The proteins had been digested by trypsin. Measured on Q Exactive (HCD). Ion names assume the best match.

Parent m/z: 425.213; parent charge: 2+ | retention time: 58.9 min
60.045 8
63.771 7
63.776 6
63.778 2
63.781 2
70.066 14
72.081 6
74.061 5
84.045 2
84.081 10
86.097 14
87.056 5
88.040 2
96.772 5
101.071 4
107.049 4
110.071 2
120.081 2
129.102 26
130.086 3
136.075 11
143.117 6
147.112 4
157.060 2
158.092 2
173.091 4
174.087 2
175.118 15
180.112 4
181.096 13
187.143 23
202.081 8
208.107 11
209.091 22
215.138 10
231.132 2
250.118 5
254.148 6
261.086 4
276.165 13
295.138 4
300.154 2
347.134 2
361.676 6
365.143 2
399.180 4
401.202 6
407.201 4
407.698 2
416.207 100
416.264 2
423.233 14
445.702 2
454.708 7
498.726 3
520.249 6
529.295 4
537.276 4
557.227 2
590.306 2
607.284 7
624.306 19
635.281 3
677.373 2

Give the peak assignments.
{"175.118": "y1", "276.165": "y2", "423.233": "y3", "537.276": "y4", "624.306": "y5", "158.092": "y1-NH3", "520.249": "y4-NH3", "607.284": "y5-NH3", "208.107": "b2-H2O", "209.091": "b2-NH3", "295.138": "b3-H2O", "557.227": "b5-NH3", "101.071": "a1", "416.207": "parent-H2O²⁺", "174.087": "int. SN-CO", "202.081": "int. SN", "60.045": "Imm-S", "70.066": "Imm-P", "74.061": "Imm-T", "84.045": "Imm-Q-NH3", "87.056": "Imm-N", "120.081": "Imm-F"}

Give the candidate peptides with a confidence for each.
1. QPSNFTR: 0.99

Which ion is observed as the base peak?
m/z 416.207 corresponds to parent-H2O²⁺, i.e. the whole peptide after loss of water.

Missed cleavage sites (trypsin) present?
No.